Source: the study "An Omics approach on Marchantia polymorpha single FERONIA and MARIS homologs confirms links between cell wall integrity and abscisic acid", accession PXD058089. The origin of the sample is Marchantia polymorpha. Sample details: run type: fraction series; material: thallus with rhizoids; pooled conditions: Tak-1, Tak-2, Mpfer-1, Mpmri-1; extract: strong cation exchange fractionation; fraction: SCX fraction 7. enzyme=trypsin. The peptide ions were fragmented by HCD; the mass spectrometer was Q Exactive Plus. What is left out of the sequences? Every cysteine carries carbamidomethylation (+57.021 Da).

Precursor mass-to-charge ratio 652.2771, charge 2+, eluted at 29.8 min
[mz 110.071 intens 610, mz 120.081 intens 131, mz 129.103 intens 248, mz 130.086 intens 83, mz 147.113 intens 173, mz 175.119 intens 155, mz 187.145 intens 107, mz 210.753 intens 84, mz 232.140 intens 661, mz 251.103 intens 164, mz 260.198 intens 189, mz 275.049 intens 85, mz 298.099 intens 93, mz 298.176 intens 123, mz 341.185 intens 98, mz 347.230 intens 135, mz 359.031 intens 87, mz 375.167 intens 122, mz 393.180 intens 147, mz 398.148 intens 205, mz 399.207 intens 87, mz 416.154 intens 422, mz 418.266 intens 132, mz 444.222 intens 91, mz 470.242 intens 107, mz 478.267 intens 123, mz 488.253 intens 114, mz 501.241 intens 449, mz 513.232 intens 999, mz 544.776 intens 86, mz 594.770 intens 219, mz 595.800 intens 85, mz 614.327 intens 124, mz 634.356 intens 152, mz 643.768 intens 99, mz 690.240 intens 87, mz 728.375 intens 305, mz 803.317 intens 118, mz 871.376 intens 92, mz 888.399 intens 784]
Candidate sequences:
- DYHCNLGPDGR, 99%
Calculated mass: 1302.5411 Da | Share of listed intensity explained: 68% | Bond coverage: 9 of 10 | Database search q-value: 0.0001 | Neutral mass: 1302.540 Da | Residues the ladder does not order: P8-D9
Assignments: 513.232 = y9++ | 888.399 = y8 | 232.140 = y2 | 110.071 = immonium H | 501.241 = y5 | 416.154 = b3 | 728.375 = y7 | 594.770 = y10++ | 398.148 = b3-H2O | 251.103 = a2 | 175.119 = y1 | 614.327 = y6 | 803.317 = b6 | 643.768 = p-NH3++ | 298.099 = int HC | 871.376 = y8-NH3 | 444.222 = y4 | 690.240 = b5